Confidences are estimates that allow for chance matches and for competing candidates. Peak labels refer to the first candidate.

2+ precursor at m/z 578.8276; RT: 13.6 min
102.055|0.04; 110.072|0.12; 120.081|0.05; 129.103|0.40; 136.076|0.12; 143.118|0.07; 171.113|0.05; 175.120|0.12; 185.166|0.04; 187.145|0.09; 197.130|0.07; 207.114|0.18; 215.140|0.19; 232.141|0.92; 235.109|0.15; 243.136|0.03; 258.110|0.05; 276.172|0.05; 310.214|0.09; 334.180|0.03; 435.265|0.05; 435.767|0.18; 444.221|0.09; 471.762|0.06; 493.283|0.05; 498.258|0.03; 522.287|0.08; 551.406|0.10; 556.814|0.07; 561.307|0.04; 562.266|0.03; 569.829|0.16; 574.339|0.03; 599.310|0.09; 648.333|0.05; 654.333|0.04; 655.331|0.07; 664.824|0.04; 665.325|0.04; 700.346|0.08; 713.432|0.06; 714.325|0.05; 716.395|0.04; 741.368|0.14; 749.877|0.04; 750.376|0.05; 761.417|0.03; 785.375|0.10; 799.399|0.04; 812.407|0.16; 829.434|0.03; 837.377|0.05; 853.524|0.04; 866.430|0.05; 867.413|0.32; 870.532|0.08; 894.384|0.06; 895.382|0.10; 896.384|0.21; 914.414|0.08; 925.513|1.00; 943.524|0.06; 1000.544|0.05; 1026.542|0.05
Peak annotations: {"175.120": "y1 +R", "232.141": "y2 +G", "444.221": "y4 +PD", "829.434": "y8", "471.762": "y9(2+) +L", "522.287": "y10(2+) +T", "215.140": "b2 +LT", "713.432": "b7", "925.513": "b9 +PD", "654.333": "y6-NH3", "741.368": "y7-NH3", "812.407": "y8-NH3", "1026.542": "y10-NH3", "197.130": "b2-H2O", "310.214": "b3-H2O", "187.145": "a2"}
Likeliest peptide: LTLASARPDGR 0.99
PTMs: none
Molecular formula: C48H85N17O16
Calculated monoisotopic mass: 1155.6360 Da
Mass error: +4.0 ppm
Intensity explained: 45%
Protein's organism: Nitratidesulfovibrio vulgaris
Precursor neutral mass: 1155.641 Da
Order not fixed by the main ion series: A4-R7, P8-D9

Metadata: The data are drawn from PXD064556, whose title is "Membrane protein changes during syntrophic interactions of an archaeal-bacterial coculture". The study covers Nitratidesulfovibrio vulgaris str. Hildenborough and Methanococcus maripaludis S2. Proteolysis was carried out with trypsin. The instrument in this experiment was Orbitrap Exploris 480; ions were fragmented by HCD.